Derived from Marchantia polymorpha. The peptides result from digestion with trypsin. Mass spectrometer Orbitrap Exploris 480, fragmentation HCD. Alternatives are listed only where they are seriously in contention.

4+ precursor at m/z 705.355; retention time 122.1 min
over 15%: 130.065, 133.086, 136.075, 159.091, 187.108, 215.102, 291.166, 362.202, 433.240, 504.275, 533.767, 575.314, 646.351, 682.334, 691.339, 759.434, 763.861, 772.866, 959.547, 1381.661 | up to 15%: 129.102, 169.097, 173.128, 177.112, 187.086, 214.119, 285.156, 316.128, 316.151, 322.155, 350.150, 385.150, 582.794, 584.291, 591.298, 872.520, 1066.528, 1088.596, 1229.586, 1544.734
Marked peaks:
y1-H2O	129.102
imm. Y	136.075
imm. W	159.091
PA internal	169.097
a2	187.108
AAA internal	214.119
b2	215.102
AAAA internal	285.156
y3	291.166
WE internal	316.128
b3	316.151
YW-CO internal	322.155
YW internal	350.150
y4	362.202
y5	433.240
y6	504.275
y7	575.314
b12(2+)	591.298
y8	646.351
b14-H2O(2+)	682.334
b14(2+)	691.339
y9	759.434
b15-H2O(2+)	763.861
b15(2+)	772.866
y10	872.520
y11	959.547
y12	1088.596
b14	1381.661
b15	1544.734
Peptide matches:
  VDTPARPGSQTAAEYWESLIAAAAAGSK, 99%
Calculated monoisotopic mass: 2817.3933 Da
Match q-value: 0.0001
From protein: C2H2-type domain-containing protein (Mp_5g10240, A0AAF6BGV2)
Position in protein: 261-288